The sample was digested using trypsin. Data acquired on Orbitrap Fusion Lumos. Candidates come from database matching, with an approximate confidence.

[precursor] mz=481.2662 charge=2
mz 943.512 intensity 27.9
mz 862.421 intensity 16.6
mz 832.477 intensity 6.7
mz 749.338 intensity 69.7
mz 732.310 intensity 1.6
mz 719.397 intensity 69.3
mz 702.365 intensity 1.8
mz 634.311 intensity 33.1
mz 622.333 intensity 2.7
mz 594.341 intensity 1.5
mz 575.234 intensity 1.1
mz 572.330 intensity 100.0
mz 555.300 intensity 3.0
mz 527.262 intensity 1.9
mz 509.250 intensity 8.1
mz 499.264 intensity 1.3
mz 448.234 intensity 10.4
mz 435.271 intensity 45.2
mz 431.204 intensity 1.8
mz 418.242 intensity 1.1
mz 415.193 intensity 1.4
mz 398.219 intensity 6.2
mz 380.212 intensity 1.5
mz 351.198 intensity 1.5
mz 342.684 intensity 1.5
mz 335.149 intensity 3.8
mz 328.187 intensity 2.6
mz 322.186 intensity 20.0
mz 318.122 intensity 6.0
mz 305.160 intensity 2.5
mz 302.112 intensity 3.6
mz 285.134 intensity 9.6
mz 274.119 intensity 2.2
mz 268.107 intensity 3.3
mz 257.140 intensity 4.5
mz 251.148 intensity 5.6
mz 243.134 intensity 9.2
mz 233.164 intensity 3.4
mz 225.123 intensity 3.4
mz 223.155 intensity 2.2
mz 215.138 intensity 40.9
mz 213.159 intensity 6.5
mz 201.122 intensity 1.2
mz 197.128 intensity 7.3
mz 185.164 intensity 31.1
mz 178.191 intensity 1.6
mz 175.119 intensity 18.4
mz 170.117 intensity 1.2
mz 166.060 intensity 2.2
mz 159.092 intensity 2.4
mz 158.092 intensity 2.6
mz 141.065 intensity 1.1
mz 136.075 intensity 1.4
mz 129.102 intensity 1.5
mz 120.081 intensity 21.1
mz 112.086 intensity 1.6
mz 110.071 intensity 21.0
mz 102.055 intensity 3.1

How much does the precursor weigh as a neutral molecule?
960.518 Da [(m/z − 1.00728) × 2].

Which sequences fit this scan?
ELFHLFR 99%

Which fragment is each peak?
y1 +R 175.119, y2 +F 322.186, y3 +L 435.271, y4 +H 572.330, y5 +F 719.397, y6 +L 832.477, b2 +EL 243.134, b4 +FH 527.262, y1-NH3 158.092, y2-NH3 305.160, y3-NH3 418.242, y4-NH3 555.300, y5-NH3 702.365, b2-H2O 225.123, b4-H2O 509.250, b5-H2O 622.333, a1 102.055, a2 215.138, a4 499.264, int HL-CO 223.155, int HL 251.148, int FH-CO 257.140, int FH 285.134, int LFH 398.219, immonium H 110.071, immonium R-NH3 112.086, immonium F 120.081

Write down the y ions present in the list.
y1, y2, y3, y4, y5 and y6.

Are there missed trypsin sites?
None.